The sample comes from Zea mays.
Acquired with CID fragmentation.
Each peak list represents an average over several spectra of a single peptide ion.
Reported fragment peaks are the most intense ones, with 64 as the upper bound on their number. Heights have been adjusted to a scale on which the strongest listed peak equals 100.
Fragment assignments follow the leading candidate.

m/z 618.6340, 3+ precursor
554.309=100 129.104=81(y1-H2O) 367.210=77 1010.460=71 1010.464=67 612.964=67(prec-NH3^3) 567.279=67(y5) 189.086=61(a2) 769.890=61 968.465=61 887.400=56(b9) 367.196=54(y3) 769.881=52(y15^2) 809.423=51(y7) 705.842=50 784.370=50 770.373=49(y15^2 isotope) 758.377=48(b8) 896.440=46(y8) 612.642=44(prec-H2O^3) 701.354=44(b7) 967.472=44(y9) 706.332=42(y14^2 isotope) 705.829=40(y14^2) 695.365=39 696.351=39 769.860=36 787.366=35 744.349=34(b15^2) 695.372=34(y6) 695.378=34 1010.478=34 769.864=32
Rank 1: DTVKDAAGEASNKAEYGK
ID confidence: very high, 99%
Mods: none; Formula: C77H124N22O31; Monoisotopic mass: 1852.8803 Da; Share of listed intensity explained: 54%